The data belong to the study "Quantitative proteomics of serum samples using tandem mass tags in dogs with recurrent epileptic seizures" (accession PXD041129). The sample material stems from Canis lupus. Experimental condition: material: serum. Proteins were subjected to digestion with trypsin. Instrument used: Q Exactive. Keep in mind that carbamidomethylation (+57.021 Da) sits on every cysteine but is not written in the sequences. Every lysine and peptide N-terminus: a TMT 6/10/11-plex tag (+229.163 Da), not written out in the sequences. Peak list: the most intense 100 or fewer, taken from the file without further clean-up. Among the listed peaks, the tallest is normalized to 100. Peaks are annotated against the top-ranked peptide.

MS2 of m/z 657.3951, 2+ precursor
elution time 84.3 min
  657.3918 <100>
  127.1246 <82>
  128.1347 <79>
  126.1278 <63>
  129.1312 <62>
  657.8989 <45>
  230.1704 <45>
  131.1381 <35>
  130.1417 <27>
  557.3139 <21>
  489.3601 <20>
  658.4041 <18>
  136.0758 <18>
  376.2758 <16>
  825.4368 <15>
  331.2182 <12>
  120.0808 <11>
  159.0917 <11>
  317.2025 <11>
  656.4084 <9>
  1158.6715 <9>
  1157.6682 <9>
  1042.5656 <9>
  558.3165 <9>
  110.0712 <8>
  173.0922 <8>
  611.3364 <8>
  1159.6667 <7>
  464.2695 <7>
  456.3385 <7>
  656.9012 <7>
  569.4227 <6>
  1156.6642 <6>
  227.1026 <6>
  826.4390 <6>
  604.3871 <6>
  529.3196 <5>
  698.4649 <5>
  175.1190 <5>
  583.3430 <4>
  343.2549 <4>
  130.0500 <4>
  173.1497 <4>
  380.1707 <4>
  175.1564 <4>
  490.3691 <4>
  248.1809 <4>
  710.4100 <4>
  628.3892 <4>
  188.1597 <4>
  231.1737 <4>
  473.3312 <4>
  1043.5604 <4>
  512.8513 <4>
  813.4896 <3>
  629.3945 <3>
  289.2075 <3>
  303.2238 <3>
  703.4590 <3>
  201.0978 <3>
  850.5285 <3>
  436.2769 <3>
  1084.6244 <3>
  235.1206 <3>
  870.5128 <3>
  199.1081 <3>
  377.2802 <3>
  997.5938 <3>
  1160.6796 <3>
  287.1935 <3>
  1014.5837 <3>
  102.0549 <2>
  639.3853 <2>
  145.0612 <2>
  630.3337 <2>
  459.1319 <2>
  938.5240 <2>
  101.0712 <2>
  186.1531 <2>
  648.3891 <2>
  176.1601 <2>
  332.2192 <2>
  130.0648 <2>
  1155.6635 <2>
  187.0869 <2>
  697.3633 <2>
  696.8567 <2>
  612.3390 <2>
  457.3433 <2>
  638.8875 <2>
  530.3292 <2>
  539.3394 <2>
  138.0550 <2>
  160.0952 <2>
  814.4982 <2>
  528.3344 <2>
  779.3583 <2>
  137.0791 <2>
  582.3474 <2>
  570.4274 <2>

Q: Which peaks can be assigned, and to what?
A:
376.2758 y1
489.3601 y2
604.3871 y3
703.4590 y4
850.5285 y5
997.5938 y6
317.2025 b1
464.2695 b2
611.3364 b3
710.4100 b4
825.4368 b5
938.5240 b6
289.2075 a1
436.2769 a2
583.3430 a3
648.3891 precursor-H2O++
120.0808 immonium F
230.1704 whole tag
126.1278 reporter
127.1246 reporter
128.1347 reporter
129.1312 reporter
130.1417 reporter
131.1381 reporter
231.1737 whole tag isotope
377.2802 y1 isotope
612.3390 b3 isotope
826.4390 b5 isotope

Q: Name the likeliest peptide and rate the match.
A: SFFVDLK
Reliability: 99%